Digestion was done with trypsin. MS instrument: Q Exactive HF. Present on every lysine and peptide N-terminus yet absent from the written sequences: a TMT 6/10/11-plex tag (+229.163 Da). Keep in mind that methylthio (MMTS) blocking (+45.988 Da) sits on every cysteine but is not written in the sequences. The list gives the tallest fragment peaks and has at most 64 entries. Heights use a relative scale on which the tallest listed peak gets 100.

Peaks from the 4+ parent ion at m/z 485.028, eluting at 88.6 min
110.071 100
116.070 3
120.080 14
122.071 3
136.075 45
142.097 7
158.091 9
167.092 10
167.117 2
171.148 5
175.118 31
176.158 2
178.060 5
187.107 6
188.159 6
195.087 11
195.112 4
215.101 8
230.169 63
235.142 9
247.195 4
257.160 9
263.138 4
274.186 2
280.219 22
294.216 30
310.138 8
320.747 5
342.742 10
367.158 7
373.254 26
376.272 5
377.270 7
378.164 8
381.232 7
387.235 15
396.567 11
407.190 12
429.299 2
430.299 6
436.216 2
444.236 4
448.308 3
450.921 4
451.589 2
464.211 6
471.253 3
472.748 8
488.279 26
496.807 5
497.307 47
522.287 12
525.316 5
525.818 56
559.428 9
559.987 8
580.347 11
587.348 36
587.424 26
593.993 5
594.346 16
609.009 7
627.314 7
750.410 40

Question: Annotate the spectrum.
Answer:
175.118: y1 +R
274.186: y2 +V
373.254: y3 +V
488.279: y4 +D
587.348: y5 +V
750.410: y6 +Y
444.236: y7++ +H
472.748: y8++ +G
627.314: y11++ +PPD
587.424: b1 +K
294.216: b1++
342.742: b2++ +P
497.307: b5++ +PPD
525.818: b6++ +G
594.346: b7++ +H
396.567: b7+++
450.921: b8+++ +Y
522.287: b10+++ +VD
158.091: y1-NH3
257.160: y2-NH3
471.253: y4-NH3
559.428: a1
167.092: internal-GH-CO
167.117: internal-PP-CO
187.107: internal-VD-CO
195.087: internal-GH
195.112: internal-PP
215.101: internal-VD
235.142: internal-YV-CO
263.138: internal-YV
310.138: internal-PPD
367.158: internal-PPDG
378.164: internal-YVD
407.190: internal-PPPD
464.211: internal-PPPDG
110.071: Imm-H
136.075: Imm-Y
230.169: intact tag

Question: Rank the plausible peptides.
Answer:
#1 KPPPDGHYVDVVR	99%

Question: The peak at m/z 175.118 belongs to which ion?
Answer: It is y1 at m/z 175.118: the last residue (R), charge 1+.

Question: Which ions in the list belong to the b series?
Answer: b1, b2, b5, b6, b7, b8 and b10.

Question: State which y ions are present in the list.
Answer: y1, y2, y3, y4, y5, y6, y7, y8 and y11.